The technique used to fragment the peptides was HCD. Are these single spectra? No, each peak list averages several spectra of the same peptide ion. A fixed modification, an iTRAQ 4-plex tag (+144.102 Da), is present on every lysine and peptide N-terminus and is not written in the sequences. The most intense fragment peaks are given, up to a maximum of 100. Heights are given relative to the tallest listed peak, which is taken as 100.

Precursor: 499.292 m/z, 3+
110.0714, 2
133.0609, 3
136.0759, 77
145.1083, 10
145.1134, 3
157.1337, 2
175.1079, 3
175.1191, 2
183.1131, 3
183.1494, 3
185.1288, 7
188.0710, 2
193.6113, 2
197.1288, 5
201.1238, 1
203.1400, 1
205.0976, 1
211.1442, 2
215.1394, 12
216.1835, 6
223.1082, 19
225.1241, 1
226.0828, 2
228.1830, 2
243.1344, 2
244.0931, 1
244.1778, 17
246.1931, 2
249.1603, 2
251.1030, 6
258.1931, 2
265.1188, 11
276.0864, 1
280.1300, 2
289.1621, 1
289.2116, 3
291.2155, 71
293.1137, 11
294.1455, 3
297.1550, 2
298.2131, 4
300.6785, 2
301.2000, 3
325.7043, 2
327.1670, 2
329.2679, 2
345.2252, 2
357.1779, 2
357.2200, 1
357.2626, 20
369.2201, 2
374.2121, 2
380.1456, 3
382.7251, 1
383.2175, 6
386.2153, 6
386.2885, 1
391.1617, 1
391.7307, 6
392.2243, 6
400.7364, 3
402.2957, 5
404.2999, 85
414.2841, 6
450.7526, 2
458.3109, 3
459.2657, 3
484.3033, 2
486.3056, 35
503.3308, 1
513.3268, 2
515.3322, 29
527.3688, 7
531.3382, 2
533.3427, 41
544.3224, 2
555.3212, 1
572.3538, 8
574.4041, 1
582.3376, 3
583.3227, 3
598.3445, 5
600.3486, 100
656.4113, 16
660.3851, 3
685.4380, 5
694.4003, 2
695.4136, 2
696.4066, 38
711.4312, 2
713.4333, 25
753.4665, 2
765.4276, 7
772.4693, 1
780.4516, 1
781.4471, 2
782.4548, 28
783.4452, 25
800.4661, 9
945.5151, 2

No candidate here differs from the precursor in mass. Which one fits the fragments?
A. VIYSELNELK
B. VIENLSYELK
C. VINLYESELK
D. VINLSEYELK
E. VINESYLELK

B - VIENLSYELK. Matched b and y ions: 5 for A, 12 for B, 5 for C, 7 for D and 6 for E.

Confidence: confident, 99%
Ions assigned: 136.0759 imm. Y; 145.1083 cleaved tag; 183.1131 LS-H2O internal; 201.1238 LS internal; 215.1394 IE-CO internal; 216.1835 a1; 223.1082 SY-CO internal; 225.1241 IE-H2O internal; 226.0828 EN-H2O internal; 243.1344 IE internal; 244.0931 EN internal; 244.1778 b1; 251.1030 SY internal; 265.1188 YE-CO internal; 291.2155 y1; 293.1137 YE internal; 329.2679 a2; 357.1779 IEN internal; 357.2626 b2; 380.1456 SYE internal; 383.2175 y5-H2O²⁺; 386.2885 y2-H2O; 392.2243 y5²⁺; 404.2999 y2; 458.3109 a3; 486.3056 b3; 515.3322 y3-H2O; 533.3427 y3; 572.3538 a4; 582.3376 b4-H2O; 583.3227 b4-NH3; 600.3486 b4; 685.4380 a5; 696.4066 y4; 713.4333 b5; 765.4276 y5-H2O; 772.4693 a6; 782.4548 b6-H2O; 783.4452 y5; 800.4661 b6; 945.5151 b7-H2O